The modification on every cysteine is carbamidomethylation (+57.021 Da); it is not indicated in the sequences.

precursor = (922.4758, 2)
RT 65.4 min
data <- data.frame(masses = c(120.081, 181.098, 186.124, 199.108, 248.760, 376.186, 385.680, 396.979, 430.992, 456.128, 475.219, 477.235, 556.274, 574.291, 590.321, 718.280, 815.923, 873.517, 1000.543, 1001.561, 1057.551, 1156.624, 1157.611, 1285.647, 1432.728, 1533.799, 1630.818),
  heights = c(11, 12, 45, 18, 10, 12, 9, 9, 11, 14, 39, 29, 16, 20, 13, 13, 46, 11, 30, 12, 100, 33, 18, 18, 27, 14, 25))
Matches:
#1 NVPTFEVGPDVVITDNK (prob. 0.99)
Calculated monoisotopic mass: 1842.9363 Da
Precursor error: +0.4 ppm
Share of listed intensity explained: 80%
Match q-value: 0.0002
Source protein: DNA, SC003 (AO090003000833, Q2UKF1)
Neutral mass: 1842.937 Da
Peak labels: 376.186: y3+, 477.235: y4+, 590.321: y5+, 1000.543: y9+, 1057.551: y10+, 1156.624: y11+, 1285.647: y12+, 1432.728: y13+, 1533.799: y14+, 1630.818: y15+, 815.923: y15++, 186.124: a2+, 181.098: internal PT-H2O, 199.108: internal PT, 475.219: internal PTFE, 574.291: internal PTFEV, 120.081: imm(F)

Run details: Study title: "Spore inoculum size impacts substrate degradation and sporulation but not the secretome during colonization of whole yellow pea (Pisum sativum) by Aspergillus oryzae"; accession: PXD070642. The study's record names Lathyrus oleraceus and Aspergillus oryzae RIB40. Digestion was done with trypsin. Measurements were performed with Orbitrap Exploris 480 as the instrument.